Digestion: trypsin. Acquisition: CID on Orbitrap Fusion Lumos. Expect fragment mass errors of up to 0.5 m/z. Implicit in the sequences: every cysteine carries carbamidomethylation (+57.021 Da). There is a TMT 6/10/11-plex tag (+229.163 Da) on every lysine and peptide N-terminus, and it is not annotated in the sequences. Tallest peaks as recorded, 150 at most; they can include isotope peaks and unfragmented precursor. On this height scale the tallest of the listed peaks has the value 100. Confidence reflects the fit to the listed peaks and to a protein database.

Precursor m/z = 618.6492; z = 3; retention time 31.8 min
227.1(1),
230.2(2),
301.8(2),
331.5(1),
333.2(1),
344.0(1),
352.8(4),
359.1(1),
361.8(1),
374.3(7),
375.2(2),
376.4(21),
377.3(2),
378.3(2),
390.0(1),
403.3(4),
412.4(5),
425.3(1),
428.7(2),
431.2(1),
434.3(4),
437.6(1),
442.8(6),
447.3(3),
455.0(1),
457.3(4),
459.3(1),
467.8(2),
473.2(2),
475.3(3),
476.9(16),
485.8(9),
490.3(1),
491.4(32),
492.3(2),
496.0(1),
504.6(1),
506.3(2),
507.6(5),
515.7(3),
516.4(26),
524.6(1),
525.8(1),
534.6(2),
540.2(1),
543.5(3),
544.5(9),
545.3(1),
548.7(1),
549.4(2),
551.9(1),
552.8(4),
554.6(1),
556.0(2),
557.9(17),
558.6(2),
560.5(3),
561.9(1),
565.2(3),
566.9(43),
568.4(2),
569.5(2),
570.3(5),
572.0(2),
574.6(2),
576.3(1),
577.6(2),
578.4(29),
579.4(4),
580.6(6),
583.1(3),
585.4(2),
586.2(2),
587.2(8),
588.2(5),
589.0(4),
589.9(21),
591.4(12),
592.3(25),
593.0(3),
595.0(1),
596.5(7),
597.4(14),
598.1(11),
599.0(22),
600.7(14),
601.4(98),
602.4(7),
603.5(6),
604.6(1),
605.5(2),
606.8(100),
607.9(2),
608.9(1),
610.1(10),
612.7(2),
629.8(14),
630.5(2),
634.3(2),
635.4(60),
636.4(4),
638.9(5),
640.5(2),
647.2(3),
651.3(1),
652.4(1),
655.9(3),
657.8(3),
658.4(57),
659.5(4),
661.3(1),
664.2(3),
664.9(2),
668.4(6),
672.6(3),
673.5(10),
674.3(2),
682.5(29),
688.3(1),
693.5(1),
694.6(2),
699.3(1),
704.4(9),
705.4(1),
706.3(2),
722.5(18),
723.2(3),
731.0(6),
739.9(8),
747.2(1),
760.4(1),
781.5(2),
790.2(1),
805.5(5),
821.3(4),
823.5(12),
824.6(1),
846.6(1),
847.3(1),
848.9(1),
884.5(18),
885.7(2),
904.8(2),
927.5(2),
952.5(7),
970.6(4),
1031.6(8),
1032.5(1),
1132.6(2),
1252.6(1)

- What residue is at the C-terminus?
  K, lysine.

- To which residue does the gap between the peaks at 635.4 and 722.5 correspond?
  For a gap of 87.1, the match is serine (S), with residue mass 87.0.

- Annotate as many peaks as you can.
  m/z 601.4: b(9)-H2O++
m/z 635.4: y(4)+
m/z 658.4: b(4)+
m/z 566.9: b(8)++
m/z 491.4: y(2)+
m/z 682.5: b(11)++
m/z 578.4: y(3)+
m/z 516.4: a(3)+ or b(7)++
m/z 599.0: y(9)++
m/z 376.4: y(1)+
m/z 589.9: y(9)-H2O++
m/z 722.5: y(5)+
m/z 884.5: b(6)+
m/z 557.9: b(8)-H2O++
m/z 476.9: y(7)-H2O++
m/z 629.8: b(10)-H2O++
m/z 823.5: y(6)+
m/z 673.5: b(11)-H2O++
m/z 544.5: b(3)+
m/z 485.8: y(7)++
m/z 704.4: y(5)-H2O+
m/z 739.9: b(12)++
m/z 1031.6: b(7)+
m/z 952.5: y(7)-H2O+
m/z 442.8: b(6)++
m/z 638.9: b(10)++
m/z 412.4: y(6)++
m/z 805.5: y(6)-H2O+
m/z 970.6: y(7)+
m/z 659.5: b(4)+ isotope
m/z 636.4: y(4)+ isotope
m/z 579.4: y(3)+ isotope
m/z 457.3: b(2)+
m/z 655.9: y(10)++
m/z 640.5: b(4)-H2O+
m/z 885.7: b(6)+ isotope
m/z 492.3: y(2)+ isotope
m/z 1132.6: b(8)+
m/z 377.3: y(1)+ isotope
m/z 1032.5: b(7)+ isotope
m/z 705.4: y(5)-H2O+ isotope
m/z 824.6: y(6)+ isotope
m/z 545.3: b(3)+ isotope

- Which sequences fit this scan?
  * NLSNPEM(+15.99)TSGSDK - 0.99

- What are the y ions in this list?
  y1, y2, y3, y4, y5, y6, y7, y9 and y10.

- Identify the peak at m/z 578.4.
  What appears at m/z 578.4 is y(3)+, namely the last 3 residues (SDK), charge 1+.